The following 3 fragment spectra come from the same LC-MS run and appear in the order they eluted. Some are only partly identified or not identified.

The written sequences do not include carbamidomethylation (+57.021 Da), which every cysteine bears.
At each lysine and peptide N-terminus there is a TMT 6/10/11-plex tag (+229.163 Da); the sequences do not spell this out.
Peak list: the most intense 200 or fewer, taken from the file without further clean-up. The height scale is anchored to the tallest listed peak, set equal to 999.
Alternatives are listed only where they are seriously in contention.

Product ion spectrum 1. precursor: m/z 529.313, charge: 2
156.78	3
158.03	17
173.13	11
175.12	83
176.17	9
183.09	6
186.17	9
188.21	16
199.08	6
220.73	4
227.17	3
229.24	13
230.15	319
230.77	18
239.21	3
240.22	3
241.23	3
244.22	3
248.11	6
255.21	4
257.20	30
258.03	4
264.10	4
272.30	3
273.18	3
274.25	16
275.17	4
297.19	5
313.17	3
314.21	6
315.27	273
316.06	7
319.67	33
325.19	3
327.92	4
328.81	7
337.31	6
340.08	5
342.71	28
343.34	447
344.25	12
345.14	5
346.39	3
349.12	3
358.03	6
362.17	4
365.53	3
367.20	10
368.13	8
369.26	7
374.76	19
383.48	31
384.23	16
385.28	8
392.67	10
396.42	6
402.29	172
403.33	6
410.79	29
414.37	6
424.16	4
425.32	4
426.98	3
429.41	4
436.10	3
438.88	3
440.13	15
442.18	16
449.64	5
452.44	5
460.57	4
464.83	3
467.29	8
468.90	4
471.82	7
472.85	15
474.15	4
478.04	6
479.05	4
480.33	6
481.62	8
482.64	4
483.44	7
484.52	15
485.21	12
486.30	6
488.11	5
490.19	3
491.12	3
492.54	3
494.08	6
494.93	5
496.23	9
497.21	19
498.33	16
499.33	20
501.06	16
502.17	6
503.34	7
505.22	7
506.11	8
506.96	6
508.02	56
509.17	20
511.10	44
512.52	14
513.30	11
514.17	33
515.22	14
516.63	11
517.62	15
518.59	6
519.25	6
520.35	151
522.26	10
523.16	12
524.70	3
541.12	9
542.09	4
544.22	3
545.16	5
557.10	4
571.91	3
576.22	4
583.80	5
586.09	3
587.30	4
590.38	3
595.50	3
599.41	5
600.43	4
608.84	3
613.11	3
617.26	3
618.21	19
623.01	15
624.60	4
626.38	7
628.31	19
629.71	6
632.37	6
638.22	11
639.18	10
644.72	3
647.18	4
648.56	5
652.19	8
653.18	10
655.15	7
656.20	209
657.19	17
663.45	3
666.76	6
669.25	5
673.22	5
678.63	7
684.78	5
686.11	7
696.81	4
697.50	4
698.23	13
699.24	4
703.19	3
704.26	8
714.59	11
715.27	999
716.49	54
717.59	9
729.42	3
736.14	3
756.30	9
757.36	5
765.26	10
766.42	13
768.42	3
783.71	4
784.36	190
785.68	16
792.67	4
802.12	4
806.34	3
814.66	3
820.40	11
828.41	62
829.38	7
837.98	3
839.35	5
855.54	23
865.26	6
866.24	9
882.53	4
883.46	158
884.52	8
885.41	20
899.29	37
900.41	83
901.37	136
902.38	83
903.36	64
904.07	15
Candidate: LPSEQVR [uncertain, 40%]; else IPSEQVR [uncertain, 40%]
The sequence fits with Ile and with Leu.
Explained peaks for the leading candidate:
- 175.12: y1
- 315.27: a1
- 343.34: b1
- 402.29: y3
- 403.33: y3 iso1
- 514.17: y4-NH3
- 515.22: y4-NH3 iso1
- 520.35: precursor-H2O 2+
- 656.20: b4
- 657.19: b4 iso1
- 715.27: y6
- 784.36: b5
- 855.54: a6
- 883.46: b6
- 884.52: b6 iso1

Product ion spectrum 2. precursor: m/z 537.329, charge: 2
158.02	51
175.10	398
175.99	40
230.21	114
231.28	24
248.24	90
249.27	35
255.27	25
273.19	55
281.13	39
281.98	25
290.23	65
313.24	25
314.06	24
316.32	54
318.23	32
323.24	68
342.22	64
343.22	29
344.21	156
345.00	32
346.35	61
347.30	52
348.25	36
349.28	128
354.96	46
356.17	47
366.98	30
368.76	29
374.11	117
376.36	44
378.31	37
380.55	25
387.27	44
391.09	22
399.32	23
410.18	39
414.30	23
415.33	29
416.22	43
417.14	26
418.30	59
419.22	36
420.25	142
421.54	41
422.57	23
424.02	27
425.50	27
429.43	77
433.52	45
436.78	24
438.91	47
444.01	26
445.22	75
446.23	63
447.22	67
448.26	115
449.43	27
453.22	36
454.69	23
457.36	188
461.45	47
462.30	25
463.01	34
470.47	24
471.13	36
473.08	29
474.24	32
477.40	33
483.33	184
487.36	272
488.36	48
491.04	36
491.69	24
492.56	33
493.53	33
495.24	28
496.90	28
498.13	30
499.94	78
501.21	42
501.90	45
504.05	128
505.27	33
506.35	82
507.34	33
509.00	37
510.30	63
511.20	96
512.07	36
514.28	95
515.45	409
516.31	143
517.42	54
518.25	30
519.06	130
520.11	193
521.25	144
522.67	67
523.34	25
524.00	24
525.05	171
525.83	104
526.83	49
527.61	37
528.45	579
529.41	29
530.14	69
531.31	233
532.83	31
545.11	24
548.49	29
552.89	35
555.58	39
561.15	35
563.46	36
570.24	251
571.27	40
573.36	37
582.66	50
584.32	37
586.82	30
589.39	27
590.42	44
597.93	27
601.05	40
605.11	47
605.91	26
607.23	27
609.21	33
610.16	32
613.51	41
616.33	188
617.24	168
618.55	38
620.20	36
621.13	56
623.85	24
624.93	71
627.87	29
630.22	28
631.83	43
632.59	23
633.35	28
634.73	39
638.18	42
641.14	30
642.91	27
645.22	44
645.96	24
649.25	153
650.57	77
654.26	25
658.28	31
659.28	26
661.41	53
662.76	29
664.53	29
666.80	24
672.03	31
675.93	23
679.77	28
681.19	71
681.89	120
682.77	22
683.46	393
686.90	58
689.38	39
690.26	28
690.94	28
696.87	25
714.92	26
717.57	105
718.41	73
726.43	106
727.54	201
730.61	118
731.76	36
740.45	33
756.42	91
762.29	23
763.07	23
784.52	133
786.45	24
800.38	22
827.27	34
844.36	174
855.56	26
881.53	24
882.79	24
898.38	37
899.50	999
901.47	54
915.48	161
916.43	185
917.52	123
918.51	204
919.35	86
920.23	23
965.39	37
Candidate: NILLTDR [probable, 85%]
Molecular formula: C44[13C]4H85N12[15N]O14 | Calculated mass: 1072.6443 Da | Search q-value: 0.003
Explained peaks:
- 175.10: y1
- 290.23: y2
- 344.21: b1
- 374.11: y3-NH3
- 457.36: b2
- 528.45: precursor-H2O 2+
- 570.24: b3
- 571.27: b3 iso1
- 683.46: b4
- 784.52: b5
- 881.53: b6-H2O
- 899.50: b6

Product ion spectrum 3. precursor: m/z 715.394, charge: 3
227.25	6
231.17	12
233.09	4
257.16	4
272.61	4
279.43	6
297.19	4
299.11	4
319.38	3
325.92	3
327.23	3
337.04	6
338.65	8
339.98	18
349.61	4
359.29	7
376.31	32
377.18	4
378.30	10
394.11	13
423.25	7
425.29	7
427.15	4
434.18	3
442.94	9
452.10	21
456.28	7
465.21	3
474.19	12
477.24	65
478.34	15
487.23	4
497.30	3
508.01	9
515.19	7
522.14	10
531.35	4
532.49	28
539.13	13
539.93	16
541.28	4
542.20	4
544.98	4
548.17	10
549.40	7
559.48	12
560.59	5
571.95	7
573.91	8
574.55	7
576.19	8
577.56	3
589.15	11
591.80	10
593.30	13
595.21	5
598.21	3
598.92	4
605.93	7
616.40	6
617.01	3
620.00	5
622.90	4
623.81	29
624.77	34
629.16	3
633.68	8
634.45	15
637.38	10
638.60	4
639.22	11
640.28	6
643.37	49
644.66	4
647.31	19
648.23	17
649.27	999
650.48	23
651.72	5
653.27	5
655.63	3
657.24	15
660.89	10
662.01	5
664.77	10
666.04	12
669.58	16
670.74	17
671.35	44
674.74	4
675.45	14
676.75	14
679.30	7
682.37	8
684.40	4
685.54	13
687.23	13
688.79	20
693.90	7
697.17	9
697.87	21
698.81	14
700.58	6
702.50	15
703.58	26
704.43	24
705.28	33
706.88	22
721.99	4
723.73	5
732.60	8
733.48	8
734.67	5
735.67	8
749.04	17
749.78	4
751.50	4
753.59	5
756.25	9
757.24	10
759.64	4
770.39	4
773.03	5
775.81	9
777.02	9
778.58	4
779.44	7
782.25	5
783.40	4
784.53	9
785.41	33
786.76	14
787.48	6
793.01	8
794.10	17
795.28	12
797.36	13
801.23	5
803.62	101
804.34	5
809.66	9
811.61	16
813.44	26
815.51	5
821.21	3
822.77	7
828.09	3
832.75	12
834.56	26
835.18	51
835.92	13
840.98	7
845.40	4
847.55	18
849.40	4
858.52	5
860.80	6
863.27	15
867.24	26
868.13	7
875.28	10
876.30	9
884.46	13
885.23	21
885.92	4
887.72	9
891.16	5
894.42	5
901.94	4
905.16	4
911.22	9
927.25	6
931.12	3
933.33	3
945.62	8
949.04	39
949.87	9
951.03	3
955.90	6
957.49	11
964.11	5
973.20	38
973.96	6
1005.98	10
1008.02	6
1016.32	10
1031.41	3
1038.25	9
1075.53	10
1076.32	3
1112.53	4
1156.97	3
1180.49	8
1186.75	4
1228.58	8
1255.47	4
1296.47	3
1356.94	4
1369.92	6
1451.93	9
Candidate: unidentified

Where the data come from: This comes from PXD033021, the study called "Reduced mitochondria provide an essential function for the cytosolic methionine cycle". The biological source of the sample is Paratrimastix pyriformis. Sample conditions: material: cells; tmt channels: differential centrifugation subcellular fractions (LOPIT). Proteins were digested with trypsin. The peptide ions were fragmented by CID; the mass spectrometer was Orbitrap Fusion. Fragment masses are of low resolution, good to about 0.5 m/z.